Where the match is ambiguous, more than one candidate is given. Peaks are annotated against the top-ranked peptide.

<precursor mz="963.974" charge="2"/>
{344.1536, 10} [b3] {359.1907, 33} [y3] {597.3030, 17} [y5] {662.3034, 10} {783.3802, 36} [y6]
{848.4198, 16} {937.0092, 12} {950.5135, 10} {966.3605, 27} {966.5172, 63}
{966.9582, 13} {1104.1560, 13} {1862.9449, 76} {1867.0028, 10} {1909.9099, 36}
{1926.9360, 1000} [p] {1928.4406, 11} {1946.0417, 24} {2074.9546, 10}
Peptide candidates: {"TNQVM[Oxidation]AQIELWTHPDK": "high"}
Molecular formula: C84H131N23O27S
Calculated mass: 1925.9305 Da
Bonds covered: 4 of 15
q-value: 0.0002
Precursor neutral mass: 1925.933 Da
Order not shown by the fragments: T1-Q3, V4-L10, T12-H13, P14-K16

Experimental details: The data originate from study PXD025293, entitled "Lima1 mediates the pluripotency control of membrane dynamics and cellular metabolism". The sample was obtained from Mus musculus. Proteins were proteolysed with trypsin. The mass spectrometer was timsTOF Pro. Peaks come from MaxQuant's processed lists, in which most multiply charged fragments are given as 1+.